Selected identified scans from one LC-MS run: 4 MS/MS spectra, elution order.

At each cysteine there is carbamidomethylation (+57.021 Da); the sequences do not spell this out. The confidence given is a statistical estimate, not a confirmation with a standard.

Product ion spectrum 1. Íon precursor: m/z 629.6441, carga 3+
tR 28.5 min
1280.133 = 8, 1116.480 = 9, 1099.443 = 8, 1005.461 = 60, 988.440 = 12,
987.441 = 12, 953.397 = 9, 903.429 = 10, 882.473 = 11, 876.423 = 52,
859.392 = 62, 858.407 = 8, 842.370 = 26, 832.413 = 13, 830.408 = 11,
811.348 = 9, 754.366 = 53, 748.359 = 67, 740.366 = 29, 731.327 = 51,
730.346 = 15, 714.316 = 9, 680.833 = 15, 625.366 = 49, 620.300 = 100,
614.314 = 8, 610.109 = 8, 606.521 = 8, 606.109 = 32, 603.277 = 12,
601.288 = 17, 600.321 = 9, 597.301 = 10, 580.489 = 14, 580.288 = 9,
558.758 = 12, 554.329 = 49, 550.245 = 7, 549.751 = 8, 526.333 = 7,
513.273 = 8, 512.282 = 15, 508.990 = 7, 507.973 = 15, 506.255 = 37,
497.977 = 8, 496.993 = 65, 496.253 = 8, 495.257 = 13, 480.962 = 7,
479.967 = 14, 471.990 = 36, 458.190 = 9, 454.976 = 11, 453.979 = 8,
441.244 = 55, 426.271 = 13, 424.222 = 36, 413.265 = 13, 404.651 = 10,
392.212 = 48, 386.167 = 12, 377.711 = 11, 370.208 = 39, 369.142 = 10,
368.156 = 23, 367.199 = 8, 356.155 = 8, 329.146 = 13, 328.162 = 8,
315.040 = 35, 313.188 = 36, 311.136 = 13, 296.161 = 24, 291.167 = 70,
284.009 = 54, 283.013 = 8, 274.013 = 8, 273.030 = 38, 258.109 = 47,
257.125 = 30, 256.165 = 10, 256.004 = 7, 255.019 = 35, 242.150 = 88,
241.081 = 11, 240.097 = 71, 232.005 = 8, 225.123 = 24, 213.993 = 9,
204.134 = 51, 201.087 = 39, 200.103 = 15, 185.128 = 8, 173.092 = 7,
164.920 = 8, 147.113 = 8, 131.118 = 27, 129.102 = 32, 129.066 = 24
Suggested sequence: LQQALAEQQ[Deamidated]QQNNTSGK
Probability correct: 98%
Fragment annotation:
147.11,y1
204.13,y2
291.17,y3
392.21,y4
506.26,y5
620.30,y6
748.36,y7
876.42,y8
1005.46,y9
242.15,b2
370.21,b3
441.24,b4
554.33,b5
625.37,b6
882.47,b8
129.10,y1-H2O
603.28,y6-NH3
730.35,y7-H2O
731.33,y7-NH3
858.41,y8-H2O
859.39,y8-NH3
987.44,y9-H2O
988.44,y9-NH3
225.12,b2-NH3
424.22,b4-NH3
526.33,a5
173.09,internal AE-CO
185.13,internal AL
200.10,internal QA
201.09,internal AE
240.10,internal EQ-H2O
256.17,internal ALA
257.13,internal QQ
258.11,internal EQ
311.14,internal AEQ-H2O
313.19,internal QAL
328.16,internal QQA
329.15,internal AEQ
386.17,internal QQ[Deamidated]Q
458.19,internal AEQQ[Deamidated]

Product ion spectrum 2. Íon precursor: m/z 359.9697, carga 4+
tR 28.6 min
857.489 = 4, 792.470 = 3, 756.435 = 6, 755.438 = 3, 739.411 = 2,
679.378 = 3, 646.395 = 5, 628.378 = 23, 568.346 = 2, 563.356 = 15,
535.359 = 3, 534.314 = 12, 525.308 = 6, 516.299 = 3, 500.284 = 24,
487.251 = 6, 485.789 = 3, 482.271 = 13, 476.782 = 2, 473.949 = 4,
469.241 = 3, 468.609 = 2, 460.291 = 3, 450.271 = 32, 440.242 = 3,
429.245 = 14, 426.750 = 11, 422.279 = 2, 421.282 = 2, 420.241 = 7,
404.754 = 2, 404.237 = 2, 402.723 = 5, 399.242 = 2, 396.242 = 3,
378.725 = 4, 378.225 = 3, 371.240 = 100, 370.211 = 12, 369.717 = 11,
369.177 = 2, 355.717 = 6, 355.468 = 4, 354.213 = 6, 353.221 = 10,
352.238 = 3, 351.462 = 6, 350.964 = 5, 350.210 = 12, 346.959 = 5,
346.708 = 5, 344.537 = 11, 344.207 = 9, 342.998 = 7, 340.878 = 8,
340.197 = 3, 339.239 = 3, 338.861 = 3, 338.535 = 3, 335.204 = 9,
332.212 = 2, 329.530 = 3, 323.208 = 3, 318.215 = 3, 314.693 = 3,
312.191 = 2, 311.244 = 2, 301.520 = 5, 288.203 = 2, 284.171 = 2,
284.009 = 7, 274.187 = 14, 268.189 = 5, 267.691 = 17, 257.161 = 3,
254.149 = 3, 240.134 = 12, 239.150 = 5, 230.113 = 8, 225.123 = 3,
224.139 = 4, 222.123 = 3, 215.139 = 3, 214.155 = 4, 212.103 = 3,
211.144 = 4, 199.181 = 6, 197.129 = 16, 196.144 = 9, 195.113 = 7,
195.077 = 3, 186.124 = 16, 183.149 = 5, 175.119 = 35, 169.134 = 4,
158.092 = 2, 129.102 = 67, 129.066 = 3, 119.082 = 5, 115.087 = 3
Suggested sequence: QIKPLTQKEPVR
Probability correct: 99%
Fragment annotation:
175.12,y1
274.19,y2
371.24,y3
186.12,y3 2+
500.28,y4
628.38,y5
314.69,y5 2+
756.44,y6
378.73,y6 2+
857.49,y7
429.25,y7 2+
485.79,y8 2+
534.31,y9 2+
399.24,y10 3+
158.09,y1-NH3
257.16,y2-NH3
354.21,y3-NH3
482.27,y4-H2O
739.41,y6-NH3
369.72,y6-H2O 2+
370.21,y6-NH3 2+
420.24,y7-H2O 2+
476.78,y8-H2O 2+
646.40,y11-NH3 2+
224.14,b2-H2O
225.12,b2-NH3
352.24,b3-H2O
353.22,b3-NH3
450.27,b4-NH3
563.36,b5-NH3
332.21,b6-H2O 2+
396.24,b7-H2O 2+
460.29,b8-H2O 2+
525.31,b9-NH3 2+
214.16,a2
355.47,parent-H2O 4+
355.72,parent-NH3 4+
169.13,internal PV-CO
183.15,internal PL-CO
197.13,internal PV
211.14,internal PL
212.10,internal TQ-H2O
215.14,internal LT
230.11,internal TQ
312.19,internal PLT
339.24,internal IKP
487.25,internal TQKE
568.35,internal PLTQK

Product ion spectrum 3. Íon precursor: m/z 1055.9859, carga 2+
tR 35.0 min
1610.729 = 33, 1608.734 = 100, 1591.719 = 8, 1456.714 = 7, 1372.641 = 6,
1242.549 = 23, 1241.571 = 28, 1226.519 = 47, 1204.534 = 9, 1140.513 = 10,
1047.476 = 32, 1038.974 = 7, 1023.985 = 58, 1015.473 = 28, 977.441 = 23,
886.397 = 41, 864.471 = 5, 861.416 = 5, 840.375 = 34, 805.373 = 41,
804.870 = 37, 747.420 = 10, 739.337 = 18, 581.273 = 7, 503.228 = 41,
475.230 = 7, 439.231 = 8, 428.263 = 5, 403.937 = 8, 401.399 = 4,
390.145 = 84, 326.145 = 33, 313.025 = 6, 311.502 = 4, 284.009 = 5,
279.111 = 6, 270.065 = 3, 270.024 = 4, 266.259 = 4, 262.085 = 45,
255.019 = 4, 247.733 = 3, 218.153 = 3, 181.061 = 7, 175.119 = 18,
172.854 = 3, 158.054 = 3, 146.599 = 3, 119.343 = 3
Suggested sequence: NM[Oxidation]QLPNGVTYHTGTYQDR
Probability correct: 99%
Fragment annotation:
175.12,y1
581.27,y4
739.34,y6
840.38,y7
977.44,y8
1140.51,y9
1241.57,y10
1608.73,y14
804.87,y14 2+
861.42,y15 2+
262.09,b2
390.15,b3
503.23,b4
1372.64,b12
1591.72,y14-NH3
326.15,b3-CH4SO
439.23,b4-CH4SO
1023.99,parent-CH4SO 2+
1047.48,parent-NH3 2+
805.37,y14 2+ 13C

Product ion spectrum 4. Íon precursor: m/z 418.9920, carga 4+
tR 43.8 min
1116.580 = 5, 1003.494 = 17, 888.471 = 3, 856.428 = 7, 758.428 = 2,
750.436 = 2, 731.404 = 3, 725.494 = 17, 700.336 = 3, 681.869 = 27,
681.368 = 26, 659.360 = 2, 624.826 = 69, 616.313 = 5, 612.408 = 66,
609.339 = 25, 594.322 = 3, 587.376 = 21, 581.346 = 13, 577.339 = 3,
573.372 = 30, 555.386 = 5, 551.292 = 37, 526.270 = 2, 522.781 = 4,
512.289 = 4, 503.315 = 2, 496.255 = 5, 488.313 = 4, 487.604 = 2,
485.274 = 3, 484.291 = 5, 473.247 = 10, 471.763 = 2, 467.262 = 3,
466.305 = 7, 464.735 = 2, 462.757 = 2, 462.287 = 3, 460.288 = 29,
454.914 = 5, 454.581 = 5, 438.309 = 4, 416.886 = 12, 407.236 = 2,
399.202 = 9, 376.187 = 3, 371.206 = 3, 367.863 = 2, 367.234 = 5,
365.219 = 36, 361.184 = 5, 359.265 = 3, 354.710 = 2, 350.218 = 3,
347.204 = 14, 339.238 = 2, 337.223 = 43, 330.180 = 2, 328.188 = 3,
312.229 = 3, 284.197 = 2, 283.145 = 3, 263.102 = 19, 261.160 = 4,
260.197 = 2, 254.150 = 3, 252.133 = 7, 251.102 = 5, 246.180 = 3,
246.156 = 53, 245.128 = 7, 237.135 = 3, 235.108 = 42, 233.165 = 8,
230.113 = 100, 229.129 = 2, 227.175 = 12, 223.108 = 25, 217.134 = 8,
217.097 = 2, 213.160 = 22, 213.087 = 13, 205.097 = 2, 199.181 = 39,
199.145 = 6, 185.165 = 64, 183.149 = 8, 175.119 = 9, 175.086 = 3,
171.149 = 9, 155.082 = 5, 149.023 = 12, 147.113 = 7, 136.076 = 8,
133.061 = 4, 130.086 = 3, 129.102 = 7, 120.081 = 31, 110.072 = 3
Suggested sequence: LVVLFGVGKQRDDAR
Probability correct: 99%
Fragment annotation:
175.12,y1
246.16,y2
361.18,y3
888.47,y7
473.25,y8 2+
522.78,y9 2+
551.29,y10 2+
367.86,y10 3+
624.83,y11 2+
416.89,y11 3+
681.37,y12 2+
454.58,y12 3+
487.60,y13 3+
213.16,b2
312.23,b3
229.13,y2-NH3
464.74,y8-NH3 2+
616.31,y11-NH3 2+
185.17,a2
120.08,F immonium
454.91,y12 3+ 13C
681.87,y12 2+ 13C

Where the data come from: Material from Homo sapiens was analysed. The proteins were cleaved with trypsin. Spectra were acquired by HCD fragmentation.